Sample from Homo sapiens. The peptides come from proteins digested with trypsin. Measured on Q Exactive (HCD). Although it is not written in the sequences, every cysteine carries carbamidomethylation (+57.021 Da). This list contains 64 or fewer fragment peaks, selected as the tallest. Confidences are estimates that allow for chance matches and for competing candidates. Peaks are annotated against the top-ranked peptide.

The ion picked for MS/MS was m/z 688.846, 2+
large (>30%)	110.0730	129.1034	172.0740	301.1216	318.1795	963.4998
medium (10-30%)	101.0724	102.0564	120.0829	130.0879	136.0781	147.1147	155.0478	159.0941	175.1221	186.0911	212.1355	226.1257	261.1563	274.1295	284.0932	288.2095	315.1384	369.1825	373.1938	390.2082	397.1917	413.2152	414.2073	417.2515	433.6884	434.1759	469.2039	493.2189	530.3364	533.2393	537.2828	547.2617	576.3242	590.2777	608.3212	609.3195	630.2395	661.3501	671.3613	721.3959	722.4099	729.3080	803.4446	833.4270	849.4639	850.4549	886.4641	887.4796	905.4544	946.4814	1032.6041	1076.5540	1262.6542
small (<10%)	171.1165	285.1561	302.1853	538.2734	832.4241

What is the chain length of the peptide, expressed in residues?
A total of 12 residues.

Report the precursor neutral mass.
1375.677 Da, obtained as 2 × (m/z − 1.00728).

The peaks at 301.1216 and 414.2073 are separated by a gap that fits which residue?
Peak-to-peak difference 113.0857; matches leucine or isoleucine (L/I), residue mass 113.0841.

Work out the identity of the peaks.
* 147.1147 = y1 +K
* 261.1563 = y2 +N
* 318.1795 = y3 +G
* 417.2515 = y4 +V
* 530.3364 = y5 +I
* 803.4446 = y7 +LC
* 963.4998 = y8 +C
* 1076.5540 = y9 +I
* 172.0740 = b2 +GN
* 301.1216 = b3 +E
* 414.2073 = b4 +I
* 129.1034 = y1-H2O
* 130.0879 = y1-NH3
* 155.0478 = b2-NH3
* 284.0932 = b3-NH3
* 373.1938 = internal CIV
* 102.0564 = Imm-E

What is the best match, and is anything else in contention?
GNEICLCIVGNK 0.99

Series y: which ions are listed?
y1, y2, y3, y4, y5, y7, y8 and y9.